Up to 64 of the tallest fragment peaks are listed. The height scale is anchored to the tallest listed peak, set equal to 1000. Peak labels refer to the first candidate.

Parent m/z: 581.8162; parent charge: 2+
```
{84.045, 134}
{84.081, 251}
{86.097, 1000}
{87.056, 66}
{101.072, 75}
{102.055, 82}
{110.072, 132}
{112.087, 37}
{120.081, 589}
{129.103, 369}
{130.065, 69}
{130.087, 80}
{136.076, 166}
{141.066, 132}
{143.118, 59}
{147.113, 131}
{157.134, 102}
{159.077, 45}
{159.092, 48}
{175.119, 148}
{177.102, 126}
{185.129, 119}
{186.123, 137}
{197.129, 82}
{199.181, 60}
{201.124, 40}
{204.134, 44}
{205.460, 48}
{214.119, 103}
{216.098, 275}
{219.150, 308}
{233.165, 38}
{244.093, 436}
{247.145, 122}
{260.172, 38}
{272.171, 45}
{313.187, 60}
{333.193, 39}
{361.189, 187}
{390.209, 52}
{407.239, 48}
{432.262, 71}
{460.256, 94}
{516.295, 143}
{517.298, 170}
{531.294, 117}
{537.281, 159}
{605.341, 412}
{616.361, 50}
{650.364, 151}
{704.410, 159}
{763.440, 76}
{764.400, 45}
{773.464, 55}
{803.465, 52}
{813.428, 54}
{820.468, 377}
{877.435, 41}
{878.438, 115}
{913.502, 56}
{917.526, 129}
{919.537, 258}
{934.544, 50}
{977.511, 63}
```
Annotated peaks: 175.119 y1 | 390.209 y3 | 537.281 y4 | 650.364 y5 | 763.440 y6 | 820.468 y7 | 919.537 y8 | 244.093 b2 | 87.056 a1 | 216.098 a2 | 84.045 immonium E-H2O | 86.097 immonium L/I | 102.055 immonium E | 112.087 immonium R-NH3 | 120.081 immonium F
Leading candidate: (+57.02)-GEVGLLFTNR - 0.35 or GE(+57.02)VGLLFTNR - 0.35 or other - 0.30
Positional isomers that this scan does not fully resolve.

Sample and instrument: Sample: Homo sapiens. Experimental condition: material: anti-Flag immunoprecipitate from whole-cell lysate; extract: Flag affinity pull-down, SDS-PAGE gel bands. The digesting enzyme was trypsin. Fragmentation: HCD; instrument: Q Exactive HF.